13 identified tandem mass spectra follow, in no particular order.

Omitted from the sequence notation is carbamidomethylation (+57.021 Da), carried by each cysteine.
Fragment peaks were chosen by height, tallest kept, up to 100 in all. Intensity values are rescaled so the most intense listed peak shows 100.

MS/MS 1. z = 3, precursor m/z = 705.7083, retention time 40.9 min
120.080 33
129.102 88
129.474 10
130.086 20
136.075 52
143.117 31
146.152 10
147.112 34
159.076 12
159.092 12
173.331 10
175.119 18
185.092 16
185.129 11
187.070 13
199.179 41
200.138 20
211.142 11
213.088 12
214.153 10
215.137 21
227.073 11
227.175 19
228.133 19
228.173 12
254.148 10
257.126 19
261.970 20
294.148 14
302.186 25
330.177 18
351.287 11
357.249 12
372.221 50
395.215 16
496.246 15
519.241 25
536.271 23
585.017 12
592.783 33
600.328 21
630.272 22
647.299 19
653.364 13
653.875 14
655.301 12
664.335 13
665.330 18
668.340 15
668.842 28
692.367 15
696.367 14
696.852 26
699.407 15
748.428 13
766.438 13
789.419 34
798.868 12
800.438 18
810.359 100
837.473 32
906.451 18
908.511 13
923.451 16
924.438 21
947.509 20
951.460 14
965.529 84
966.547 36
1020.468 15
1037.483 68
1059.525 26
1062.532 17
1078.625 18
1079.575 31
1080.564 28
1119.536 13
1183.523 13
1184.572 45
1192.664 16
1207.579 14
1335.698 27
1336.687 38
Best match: KPVDVGIGAAGINIYQDEQK
Conf.: 98%
Also possible: none close
Calculated mass: 2114.1008 Da; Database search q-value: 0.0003; Measured neutral mass: 2114.103 Da
Assigned peaks: y1-H2O 129.102, y1-NH3 130.086, Imm-Y 136.075, y1 147.112, internal-GIG 228.133, y4 519.241, y5-NH3 630.272, y5 647.299, b8-H2O 748.428, b8 766.438, y6 810.359, b9 837.473, b10 908.511, y7 923.451, b11 965.529, y8-NH3 1020.468, y8 1037.483, b12 1078.625, b13 1192.664, y10 1207.579

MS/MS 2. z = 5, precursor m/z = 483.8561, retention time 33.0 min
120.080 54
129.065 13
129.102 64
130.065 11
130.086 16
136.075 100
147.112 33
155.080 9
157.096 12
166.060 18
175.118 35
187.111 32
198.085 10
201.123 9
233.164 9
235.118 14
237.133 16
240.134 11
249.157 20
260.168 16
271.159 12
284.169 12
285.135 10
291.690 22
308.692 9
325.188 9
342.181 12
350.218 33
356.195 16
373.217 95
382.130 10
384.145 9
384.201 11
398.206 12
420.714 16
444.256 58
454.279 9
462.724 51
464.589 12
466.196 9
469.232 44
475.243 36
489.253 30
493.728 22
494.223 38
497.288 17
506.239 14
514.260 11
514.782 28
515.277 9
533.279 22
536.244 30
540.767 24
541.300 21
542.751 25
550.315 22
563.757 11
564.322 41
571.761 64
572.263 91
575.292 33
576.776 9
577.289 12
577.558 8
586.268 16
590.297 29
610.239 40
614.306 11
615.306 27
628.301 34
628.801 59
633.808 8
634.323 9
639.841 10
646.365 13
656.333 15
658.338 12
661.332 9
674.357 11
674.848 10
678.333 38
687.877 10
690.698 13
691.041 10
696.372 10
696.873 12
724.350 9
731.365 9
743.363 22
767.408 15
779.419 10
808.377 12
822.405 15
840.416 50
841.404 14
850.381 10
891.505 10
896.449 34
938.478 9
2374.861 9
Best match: IVHFIGAQKPWNSPPSDSGLHK
Conf.: 99%
Also possible: none close
Calculated mass: 2414.2495 Da; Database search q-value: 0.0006; Measured neutral mass: 2414.244 Da
Assigned peaks: Imm-F 120.080, y1-H2O 129.102, y1-NH3 130.086, y1 147.112, y5++ 271.159, y2 284.169, b6-H2O++ 325.188, b3 350.218, y8++ 420.714, y4 454.279, b12+++ 464.589, y9++ 469.232, b4 497.288, y5 541.300, y6 656.333, b12-NH3++ 687.877, b12++ 696.372, b12++ isotope 696.873, y7 743.363, b14-H2O++ 779.419, y8-H2O 822.405, y8 840.416

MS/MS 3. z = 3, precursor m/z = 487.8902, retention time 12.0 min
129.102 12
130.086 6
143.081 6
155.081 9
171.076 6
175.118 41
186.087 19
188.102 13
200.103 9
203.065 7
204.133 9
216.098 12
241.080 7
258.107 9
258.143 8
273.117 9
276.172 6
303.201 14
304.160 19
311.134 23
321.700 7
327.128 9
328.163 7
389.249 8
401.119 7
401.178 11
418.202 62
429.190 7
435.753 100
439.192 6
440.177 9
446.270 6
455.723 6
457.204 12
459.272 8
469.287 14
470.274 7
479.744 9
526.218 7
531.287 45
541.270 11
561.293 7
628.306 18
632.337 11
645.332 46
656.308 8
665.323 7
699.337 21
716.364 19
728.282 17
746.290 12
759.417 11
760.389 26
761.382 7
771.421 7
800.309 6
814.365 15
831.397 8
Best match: QAQESSDANLNER
Conf.: 99%
Also possible: none close
Calculated mass: 1460.6492 Da; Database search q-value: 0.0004; Measured neutral mass: 1460.649 Da
Assigned peaks: y1 175.118, internal-AN 186.087, b2 200.103, internal-SD 203.065, internal-QE 258.107, y2 304.160, b3-NH3 311.134, b3 328.163, y3-NH3 401.178, y3 418.202, b4-H2O 439.192, b4-NH3 440.177, b4 457.204, b5-H2O 526.218, y4 531.287, y5-NH3 628.306, y5 645.332, y6-NH3 699.337, y6 716.364, b7-H2O 728.282, b7 746.290, b8-NH3 800.309, y7-NH3 814.365, y7 831.397

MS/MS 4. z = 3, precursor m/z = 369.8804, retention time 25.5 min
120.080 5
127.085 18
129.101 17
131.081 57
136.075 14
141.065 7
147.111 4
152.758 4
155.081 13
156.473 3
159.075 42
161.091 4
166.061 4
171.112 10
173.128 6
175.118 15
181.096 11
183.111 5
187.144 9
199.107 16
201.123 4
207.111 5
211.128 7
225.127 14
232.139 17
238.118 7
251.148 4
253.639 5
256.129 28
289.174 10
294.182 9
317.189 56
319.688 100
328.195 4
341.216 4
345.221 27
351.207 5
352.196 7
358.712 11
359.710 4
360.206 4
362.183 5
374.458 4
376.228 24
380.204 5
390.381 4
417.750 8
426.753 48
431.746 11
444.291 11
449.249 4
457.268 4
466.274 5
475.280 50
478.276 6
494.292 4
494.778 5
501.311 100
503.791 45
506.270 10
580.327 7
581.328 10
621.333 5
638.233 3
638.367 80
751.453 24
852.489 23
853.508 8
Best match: TGPTLHGVIGR
Conf.: 99%
Also possible: none close
Calculated mass: 1106.6196 Da; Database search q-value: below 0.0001; Measured neutral mass: 1106.619 Da
Assigned peaks: internal-GP-CO 127.085, a2 131.081, b2-H2O 141.065, internal-GP 155.081, b2 159.075, internal-IG 171.112, y1 175.118, internal-PT-H2O 181.096, internal-PT 199.107, y2 232.139, b3-H2O 238.118, internal-LH 251.148, b3 256.129, y9+++ 317.189, y6++ 319.688, y3-NH3 328.195, y3 345.221, internal-TLH 352.196, y7++ 376.228, y8-H2O++ 417.750, y8++ 426.753, y4 444.291, internal-PTLH 449.249, y9-H2O++ 466.274, y9++ 475.280, y10-H2O++ 494.778, y5 501.311, y10++ 503.791, internal-PTLHG 506.270, y6 638.367, y7 751.453, y8 852.489

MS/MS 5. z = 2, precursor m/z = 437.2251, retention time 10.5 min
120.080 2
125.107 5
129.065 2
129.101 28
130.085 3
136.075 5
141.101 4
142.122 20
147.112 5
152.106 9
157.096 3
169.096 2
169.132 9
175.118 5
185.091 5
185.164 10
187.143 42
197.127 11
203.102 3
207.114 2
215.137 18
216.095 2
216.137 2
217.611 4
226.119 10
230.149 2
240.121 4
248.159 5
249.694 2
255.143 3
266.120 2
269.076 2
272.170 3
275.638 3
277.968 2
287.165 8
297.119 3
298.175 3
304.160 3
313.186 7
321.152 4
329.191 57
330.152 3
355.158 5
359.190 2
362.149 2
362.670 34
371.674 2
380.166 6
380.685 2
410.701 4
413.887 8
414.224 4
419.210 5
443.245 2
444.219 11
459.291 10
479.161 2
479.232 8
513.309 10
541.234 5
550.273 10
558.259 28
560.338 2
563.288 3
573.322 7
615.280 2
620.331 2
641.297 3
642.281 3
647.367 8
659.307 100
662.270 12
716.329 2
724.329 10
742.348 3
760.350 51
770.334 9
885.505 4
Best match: LTTNDGPR
Conf.: 99%
Also possible: none close
Calculated mass: 872.4352 Da; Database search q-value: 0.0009; Measured neutral mass: 872.436 Da
Assigned peaks: y1 175.118, internal-TT-H2O 185.091, a2 187.143, b2-H2O 197.127, internal-TT 203.102, b2 215.137, internal-TN 216.095, y2-NH3 255.143, y2 272.170, b3-H2O 298.175, y6-H2O++ 321.152, y3 329.191, y7-H2O++ 371.674, y7++ 380.685, y4 444.219, y5-NH3 541.234, y5 558.259, y6-H2O 641.297, y6-NH3 642.281, y6 659.307, y7-H2O 742.348, y7 760.350

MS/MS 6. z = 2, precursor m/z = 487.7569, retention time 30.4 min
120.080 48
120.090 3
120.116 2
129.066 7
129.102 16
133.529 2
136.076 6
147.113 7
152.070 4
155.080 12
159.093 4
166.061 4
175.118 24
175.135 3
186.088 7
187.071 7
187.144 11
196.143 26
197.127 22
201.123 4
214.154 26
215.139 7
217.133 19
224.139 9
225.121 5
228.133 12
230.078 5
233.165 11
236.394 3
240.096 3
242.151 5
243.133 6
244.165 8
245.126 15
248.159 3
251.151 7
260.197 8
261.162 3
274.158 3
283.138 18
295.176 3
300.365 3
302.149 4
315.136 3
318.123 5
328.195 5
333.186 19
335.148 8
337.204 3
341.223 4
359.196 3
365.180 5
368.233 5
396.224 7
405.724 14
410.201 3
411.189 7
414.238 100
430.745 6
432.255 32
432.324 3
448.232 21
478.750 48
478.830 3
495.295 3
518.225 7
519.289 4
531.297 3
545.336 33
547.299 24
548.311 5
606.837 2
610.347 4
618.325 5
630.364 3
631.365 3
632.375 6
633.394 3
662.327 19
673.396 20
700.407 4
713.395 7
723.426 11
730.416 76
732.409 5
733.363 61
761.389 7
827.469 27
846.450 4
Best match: QIADVLCR
Conf.: 99%
Also possible: none close
Calculated mass: 973.5015 Da; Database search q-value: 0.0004; Measured neutral mass: 973.499 Da
Assigned peaks: y1 175.118, a2 214.154, b2-H2O 224.139, b2-NH3 225.121, b2 242.151, b3-H2O 295.176, y2-NH3 318.123, y2 335.148, b4-H2O 410.201, b4-NH3 411.189, y3 448.232, precursor-H2O++ 478.750, y4 547.299, y5 662.327, y6 733.363, y7 846.450

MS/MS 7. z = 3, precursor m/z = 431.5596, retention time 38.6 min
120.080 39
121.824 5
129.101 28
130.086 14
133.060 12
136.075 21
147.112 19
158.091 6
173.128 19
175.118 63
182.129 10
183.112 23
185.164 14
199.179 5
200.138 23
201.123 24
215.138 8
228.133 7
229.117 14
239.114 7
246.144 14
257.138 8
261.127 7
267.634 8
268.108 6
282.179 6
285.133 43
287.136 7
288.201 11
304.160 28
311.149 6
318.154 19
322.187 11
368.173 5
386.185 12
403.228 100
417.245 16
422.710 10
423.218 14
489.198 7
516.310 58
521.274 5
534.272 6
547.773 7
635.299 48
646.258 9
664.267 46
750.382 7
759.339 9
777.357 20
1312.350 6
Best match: FHTYDILVER
Conf.: 99%
Also possible: none close
Calculated mass: 1291.6561 Da; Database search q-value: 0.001; Measured neutral mass: 1291.657 Da
Assigned peaks: Imm-F 120.080, Imm-Y 136.075, y1-NH3 158.091, y1 175.118, internal-DI-CO 201.123, internal-DI 229.117, internal-HT 239.114, a2 257.138, b2 285.133, y2-NH3 287.136, y2 304.160, b3-H2O 368.173, b3 386.185, y3 403.228, y4 516.310, b5-H2O 646.258, b5 664.267, b6-H2O 759.339, b6 777.357

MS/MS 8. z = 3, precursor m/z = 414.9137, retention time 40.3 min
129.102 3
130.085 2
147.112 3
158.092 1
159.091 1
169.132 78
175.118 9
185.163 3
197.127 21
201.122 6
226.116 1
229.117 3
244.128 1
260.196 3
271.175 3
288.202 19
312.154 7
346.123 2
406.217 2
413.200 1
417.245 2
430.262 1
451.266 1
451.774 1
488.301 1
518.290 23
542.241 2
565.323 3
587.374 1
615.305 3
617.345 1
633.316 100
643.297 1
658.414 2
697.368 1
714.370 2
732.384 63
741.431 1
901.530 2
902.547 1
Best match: IDIDKAVVELK
Conf.: 90%
Also possible: none close
Calculated mass: 1241.7231 Da; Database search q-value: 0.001; Measured neutral mass: 1241.719 Da
Assigned peaks: y1-H2O 129.102, y1-NH3 130.085, y1 147.112, a2 201.122, b2 229.117, y2 260.196, y8++ 451.266, y4 488.301, y10++ 565.323, y5 587.374, y6 658.414, y8 901.530

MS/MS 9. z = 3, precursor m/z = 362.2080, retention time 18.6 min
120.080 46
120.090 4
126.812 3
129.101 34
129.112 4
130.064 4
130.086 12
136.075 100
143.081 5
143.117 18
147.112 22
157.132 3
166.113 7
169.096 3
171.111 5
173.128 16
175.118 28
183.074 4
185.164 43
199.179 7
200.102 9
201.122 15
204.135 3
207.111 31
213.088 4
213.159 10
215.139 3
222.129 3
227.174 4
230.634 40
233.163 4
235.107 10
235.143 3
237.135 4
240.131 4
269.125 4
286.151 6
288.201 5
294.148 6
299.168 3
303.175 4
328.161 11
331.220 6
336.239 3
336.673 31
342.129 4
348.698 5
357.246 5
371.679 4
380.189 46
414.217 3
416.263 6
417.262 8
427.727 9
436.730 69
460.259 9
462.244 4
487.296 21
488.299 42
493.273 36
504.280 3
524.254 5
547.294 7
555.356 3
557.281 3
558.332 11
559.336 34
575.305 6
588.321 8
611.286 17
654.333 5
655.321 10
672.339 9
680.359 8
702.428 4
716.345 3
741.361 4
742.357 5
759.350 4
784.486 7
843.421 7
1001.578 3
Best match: VLLSPDERR
Conf.: 99%
Also possible: none close
Calculated mass: 1083.6037 Da; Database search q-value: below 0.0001; Measured neutral mass: 1083.602 Da
Assigned peaks: Imm-R 129.112, y2++ 166.113, y1 175.118, a2 185.164, b2 213.159, y3++ 230.634, y5-NH3++ 328.161, y2 331.220, y5++ 336.673, internal-PDE 342.129, y6-NH3++ 371.679, y6++ 380.189, y7-H2O++ 427.727, y7++ 436.730, y3 460.259, y8++ 493.273, y4-H2O 557.281, y5-H2O 654.333, y5 672.339, y6-H2O 741.361

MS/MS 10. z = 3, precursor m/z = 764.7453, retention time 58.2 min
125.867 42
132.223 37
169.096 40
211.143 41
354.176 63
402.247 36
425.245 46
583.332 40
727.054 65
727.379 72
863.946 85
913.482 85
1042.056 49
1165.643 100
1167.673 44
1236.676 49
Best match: IPANAVTIEM[Oxidation]APHSLMQAILR
Conf.: 90%
Also possible: none close
Calculated mass: 2291.2130 Da; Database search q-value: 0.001; Measured neutral mass: 2291.214 Da
Assigned peaks: internal-PA 169.096, b2 211.143, internal-PANA 354.176, y15++ 863.946, y16++ 913.482, y10 1165.643, y11 1236.676

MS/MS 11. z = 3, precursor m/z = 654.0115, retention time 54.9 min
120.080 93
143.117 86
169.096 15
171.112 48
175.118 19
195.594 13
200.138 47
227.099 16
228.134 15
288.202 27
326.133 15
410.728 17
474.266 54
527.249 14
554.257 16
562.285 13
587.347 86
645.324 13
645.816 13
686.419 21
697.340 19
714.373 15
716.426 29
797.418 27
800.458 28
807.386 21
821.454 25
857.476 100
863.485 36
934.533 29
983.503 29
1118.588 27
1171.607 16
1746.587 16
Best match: AVANSTAVQNFGNVLGELR
Conf.: 99%
Also possible: none close
Calculated mass: 1959.0174 Da; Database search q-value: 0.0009; Measured neutral mass: 1959.013 Da
Assigned peaks: Imm-F 120.080, a2 143.117, b2 171.112, y1 175.118, internal-VQ-CO 200.138, internal-VQ 228.134, y2 288.202, y4 474.266, y5 587.347, y6 686.419, b8-NH3 697.340, b8 714.373, y7 800.458, y8 857.476, y10 1118.588

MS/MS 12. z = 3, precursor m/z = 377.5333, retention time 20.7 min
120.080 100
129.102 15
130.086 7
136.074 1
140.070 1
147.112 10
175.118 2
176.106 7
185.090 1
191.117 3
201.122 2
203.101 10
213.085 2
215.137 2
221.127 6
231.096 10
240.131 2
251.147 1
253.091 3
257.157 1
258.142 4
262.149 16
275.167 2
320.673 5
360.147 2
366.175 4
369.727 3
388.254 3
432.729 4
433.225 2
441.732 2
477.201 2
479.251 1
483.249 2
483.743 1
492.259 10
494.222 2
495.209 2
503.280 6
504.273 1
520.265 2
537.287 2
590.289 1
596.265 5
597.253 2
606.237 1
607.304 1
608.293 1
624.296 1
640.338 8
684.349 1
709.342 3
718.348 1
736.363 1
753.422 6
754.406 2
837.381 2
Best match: FTELHDIQK
Conf.: 99%
Also possible: none close
Calculated mass: 1129.5768 Da; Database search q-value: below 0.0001; Measured neutral mass: 1129.578 Da
Assigned peaks: Imm-F 120.080, y1-H2O 129.102, y1-NH3 130.086, y1 147.112, internal-TE-CO 203.101, internal-TE-H2O 213.085, a2 221.127, internal-TE 231.096, internal-LH 251.147, internal-HD 253.091, y2-H2O 257.157, y2-NH3 258.142, y2 275.167, y5++ 320.673, internal-LHD 366.175, y3 388.254, y7-H2O++ 432.729, y7-NH3++ 433.225, y7++ 441.732, y8-H2O++ 483.249, y8++ 492.259, y4 503.280, y5 640.338, y6 753.422

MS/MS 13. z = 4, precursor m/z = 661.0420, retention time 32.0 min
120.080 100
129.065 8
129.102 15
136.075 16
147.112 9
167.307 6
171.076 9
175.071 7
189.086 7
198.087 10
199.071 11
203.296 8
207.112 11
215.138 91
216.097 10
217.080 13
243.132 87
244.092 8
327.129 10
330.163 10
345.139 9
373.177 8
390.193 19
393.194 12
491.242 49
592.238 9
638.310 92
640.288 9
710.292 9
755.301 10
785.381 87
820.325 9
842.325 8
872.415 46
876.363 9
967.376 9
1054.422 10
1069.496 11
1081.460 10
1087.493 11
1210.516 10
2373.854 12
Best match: IESSYDKEEQSEENTSFFTNEK
Conf.: 90%
Also possible: none close
Calculated mass: 2640.1351 Da; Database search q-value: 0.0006; Measured neutral mass: 2640.139 Da
Assigned peaks: Imm-F 120.080, y1-H2O 129.102, Imm-Y 136.075, y1 147.112, internal-TS-H2O 171.076, internal-SS 175.071, internal-TS 189.086, internal-QS-H2O 198.087, internal-ES-H2O 199.071, a2 215.138, internal-QS 216.097, internal-ES 217.080, b2 243.132, internal-EN 244.092, internal-EQS-H2O 327.129, b3 330.163, internal-EQS 345.139, y3-NH3 373.177, y3 390.193, y6++ 393.194, y4 491.242, y5 638.310, y6 785.381, y7 872.415, b15-H2O++ 876.363, y9-H2O 1069.496, b9 1081.460, y9 1087.493

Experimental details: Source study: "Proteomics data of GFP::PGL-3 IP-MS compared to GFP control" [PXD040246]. The sample under study is from Caenorhabditis elegans. Enzymatic digestion was performed using trypsin. Data were collected with HCD fragmentation on Orbitrap Exploris 480.